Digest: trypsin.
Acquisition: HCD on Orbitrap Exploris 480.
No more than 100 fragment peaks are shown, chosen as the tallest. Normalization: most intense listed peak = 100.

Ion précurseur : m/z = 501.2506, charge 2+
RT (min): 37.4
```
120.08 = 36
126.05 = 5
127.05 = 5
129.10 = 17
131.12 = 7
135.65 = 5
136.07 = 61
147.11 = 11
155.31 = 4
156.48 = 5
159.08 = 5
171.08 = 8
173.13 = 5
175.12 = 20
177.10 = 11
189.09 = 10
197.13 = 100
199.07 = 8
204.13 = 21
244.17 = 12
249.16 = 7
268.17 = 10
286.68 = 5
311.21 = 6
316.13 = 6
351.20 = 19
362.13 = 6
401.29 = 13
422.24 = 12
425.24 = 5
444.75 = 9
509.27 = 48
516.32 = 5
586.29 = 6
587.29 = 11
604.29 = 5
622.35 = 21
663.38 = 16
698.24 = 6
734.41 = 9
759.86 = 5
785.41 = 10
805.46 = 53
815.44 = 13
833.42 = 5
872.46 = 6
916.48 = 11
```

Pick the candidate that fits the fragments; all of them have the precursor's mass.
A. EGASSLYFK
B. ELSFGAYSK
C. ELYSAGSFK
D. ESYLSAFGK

Candidate D: ESYLSAFGK. Matches (b and y ions) = 3 for A, 2 for B, 3 for C and 7 for D.

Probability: 99%
Explained peaks: F immonium (120.08), y1-H2O+ (129.10), Y immonium (136.07), y1+ (147.11), a2+ (189.09), b2-H2O+ (199.07), y2+ (204.13), y3+ (351.20), b3-H2O+ (362.13), y4+ (422.24), y5+ (509.27), y6+ (622.35), y7+ (785.41)